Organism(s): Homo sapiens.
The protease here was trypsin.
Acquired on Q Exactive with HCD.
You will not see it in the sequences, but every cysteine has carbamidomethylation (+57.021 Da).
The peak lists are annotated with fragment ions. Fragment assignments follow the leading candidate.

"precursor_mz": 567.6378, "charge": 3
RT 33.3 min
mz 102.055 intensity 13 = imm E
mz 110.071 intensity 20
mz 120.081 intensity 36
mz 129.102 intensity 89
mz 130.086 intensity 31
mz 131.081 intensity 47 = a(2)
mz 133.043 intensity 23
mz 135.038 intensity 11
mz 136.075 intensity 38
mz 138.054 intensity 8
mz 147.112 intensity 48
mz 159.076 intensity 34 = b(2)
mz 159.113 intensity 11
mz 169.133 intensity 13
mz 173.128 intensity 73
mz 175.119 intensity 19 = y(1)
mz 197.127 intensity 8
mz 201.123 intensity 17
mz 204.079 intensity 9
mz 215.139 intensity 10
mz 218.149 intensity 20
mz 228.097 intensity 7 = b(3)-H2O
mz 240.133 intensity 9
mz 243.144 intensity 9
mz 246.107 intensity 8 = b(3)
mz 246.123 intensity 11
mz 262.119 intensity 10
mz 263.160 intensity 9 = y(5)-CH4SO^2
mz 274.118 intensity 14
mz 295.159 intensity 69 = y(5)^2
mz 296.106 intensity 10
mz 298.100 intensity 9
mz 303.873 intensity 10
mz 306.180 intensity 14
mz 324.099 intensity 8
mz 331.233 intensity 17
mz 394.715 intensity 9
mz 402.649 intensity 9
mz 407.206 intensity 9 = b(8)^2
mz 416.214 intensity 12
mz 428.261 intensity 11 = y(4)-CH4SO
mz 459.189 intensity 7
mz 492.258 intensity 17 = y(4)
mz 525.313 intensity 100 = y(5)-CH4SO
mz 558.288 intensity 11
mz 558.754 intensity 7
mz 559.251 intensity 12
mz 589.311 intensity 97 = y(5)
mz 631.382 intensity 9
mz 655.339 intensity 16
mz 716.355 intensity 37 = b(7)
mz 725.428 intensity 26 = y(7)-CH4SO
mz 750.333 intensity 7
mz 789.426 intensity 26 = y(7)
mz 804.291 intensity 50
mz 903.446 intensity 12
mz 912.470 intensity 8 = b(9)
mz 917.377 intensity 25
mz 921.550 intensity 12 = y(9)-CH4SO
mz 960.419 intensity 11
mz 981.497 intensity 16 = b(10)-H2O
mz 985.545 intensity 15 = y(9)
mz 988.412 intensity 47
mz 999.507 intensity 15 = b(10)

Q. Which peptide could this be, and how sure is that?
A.
1) SASVNKEPVSLPGIM(+15.99)R | 99%

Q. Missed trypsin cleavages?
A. After K6; 1 in total.

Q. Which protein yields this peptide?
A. LIM domain only protein 7 (LMO7, Q8WWI1), residues 1491 to 1506.